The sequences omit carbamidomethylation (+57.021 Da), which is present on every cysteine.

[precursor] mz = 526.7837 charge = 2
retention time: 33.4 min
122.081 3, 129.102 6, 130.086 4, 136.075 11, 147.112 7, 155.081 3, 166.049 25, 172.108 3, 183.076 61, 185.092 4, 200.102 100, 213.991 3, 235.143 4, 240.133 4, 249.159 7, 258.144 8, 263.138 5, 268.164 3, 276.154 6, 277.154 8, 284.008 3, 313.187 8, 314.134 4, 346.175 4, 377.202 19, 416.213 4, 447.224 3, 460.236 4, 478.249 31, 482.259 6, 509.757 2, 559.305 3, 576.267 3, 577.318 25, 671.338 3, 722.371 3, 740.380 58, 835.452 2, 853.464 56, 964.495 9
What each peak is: 200.102: b2 | 183.076: b2-NH3 | 740.380: y6 | 853.464: y7 | 478.249: y4 | 577.318: y5 | 377.202: y3 | 136.075: imm(Y) | 964.495: y8-NH3 | 258.144: y2-H2O | 277.154: internal IY | 313.187: b3 | 147.112: y1 | 249.159: internal IY-CO | 129.102: y1-H2O | 482.259: y8-H2O++ | 276.154: y2 | 263.138: internal YV | 130.086: y1-NH3 | 235.143: internal YV-CO | 460.236: y4-H2O | 172.108: a2 | 559.305: y5-H2O | 722.371: y6-H2O | 835.452: y7-H2O
First choice: AQIYVTTEK
Est. probability: 0.99
Not ruled out: none found
Modified residues: none; Calculated mass: 1051.5550 Da; Precursor mass error: -2.0 ppm; Cleavages seen: 7 of 8; Source protein: Alpha-N-acetylgalactosaminide alpha-2,6-sialyltransferase 3 (ST6GALNAC3, Q8NDV1); Taxon: Homo sapiens; Precursor neutral mass: 1051.553 Da; Order not shown by the fragments: A1-Q2

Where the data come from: The sample was prepared from Homo sapiens. Peptides were fragmented with HCD.